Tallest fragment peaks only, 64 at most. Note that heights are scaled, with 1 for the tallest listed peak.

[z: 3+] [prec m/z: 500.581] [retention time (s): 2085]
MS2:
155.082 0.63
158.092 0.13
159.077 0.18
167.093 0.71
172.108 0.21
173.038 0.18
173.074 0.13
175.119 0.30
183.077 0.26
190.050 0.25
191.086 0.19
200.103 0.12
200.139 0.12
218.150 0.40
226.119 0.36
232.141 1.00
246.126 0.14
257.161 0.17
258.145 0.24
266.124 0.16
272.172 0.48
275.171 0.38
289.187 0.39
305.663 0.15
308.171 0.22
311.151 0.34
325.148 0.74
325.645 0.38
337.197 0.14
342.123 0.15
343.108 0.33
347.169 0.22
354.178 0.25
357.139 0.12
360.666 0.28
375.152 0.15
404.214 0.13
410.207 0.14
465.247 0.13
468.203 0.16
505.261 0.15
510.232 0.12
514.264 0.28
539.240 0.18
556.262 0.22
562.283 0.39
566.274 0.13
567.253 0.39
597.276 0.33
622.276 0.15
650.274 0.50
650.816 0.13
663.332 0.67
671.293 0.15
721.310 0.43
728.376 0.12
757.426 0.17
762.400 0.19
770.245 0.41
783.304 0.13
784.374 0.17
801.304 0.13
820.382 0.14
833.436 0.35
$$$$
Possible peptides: {"QAC(cam)IH(cam)AVTGTDAAK": "probable"}
Modifications: carbamidomethylation on C3 and carbamidomethylation on H5
Peak annotations:
159.077,internal TG
172.108,a(2)
183.077,b(2)-NH3
200.103,b(2)
200.139,y(2)-H2O
218.150,y(2)
258.145,internal VTG
266.124,internal H(cam)A
289.187,y(3)
308.171,internal IH(cam)
325.148,b(5)-H2O(2+)
342.123,b(3)-H2O
343.108,b(3)-NH3
360.666,b(6)-H2O(2+)
375.152,internal TGTD
404.214,y(4)
468.203,internal C(cam)IH(cam)
505.261,y(5)
514.264,y(10)(2+)
539.240,internal AC(cam)IH(cam)
562.283,y(6)
597.276,b(11)-H2O(2+)
650.274,b(5)-NH3
650.816,y(12)(2+)
663.332,y(7)
721.310,b(6)-NH3
762.400,y(8)
820.382,b(7)-NH3
833.436,y(9)

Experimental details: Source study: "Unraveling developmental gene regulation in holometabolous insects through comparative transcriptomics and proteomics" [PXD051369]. Sampled organism(s): Bombyx mori. Recorded for this sample: material: whole animal; time: egg, freshly laid (white); stage: egg. Digest: trypsin. Measured on Orbitrap Exploris 480 (HCD).